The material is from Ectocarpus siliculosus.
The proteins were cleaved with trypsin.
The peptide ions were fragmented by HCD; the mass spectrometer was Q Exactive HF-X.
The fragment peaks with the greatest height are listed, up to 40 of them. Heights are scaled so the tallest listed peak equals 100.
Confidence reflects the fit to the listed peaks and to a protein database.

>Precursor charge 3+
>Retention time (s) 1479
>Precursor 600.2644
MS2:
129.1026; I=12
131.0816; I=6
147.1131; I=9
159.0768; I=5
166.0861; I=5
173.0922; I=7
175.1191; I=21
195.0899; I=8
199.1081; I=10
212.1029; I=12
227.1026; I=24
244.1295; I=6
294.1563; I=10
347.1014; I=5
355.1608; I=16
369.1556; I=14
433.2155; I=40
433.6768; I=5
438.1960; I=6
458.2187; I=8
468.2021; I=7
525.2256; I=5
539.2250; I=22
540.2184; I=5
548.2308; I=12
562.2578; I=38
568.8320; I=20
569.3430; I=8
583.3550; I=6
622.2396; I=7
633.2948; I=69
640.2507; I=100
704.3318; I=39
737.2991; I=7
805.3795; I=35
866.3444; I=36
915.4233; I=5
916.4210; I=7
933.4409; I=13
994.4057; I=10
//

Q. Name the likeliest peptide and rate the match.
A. HGVC[Propionamide]GDPEQTAAEGSNR 0.90

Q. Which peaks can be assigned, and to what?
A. 175.1191 = y1 | 433.2155 = y4 | 562.2578 = y5 | 633.2948 = y6 | 704.3318 = y7 | 805.3795 = y8 | 933.4409 = y9 | 195.0899 = b2 | 294.1563 = b3 | 468.2021 = b4 | 525.2256 = b5 | 640.2507 = b6 | 737.2991 = b7 | 369.1556 = b7^2 | 866.3444 = b8 | 433.6768 = b8^2 | 994.4057 = b9 | 548.2308 = b10^2 | 915.4233 = y9-18 | 916.4210 = y9-17 | 458.2187 = y9-18^2 | 622.2396 = b6-18 | 539.2250 = b10-18^2 | 173.0922 = TA internal | 199.1081 = PE-28 internal | 227.1026 = PE internal | 244.1295 = TAA internal | 347.1014 = C[Propionamide]GD internal | 355.1608 = PEQ internal

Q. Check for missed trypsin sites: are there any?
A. Missed cleavages: none.

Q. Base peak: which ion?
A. m/z 640.2507 is assigned as b6, that is, the first 6 residues (HGVCGD), charge 1+.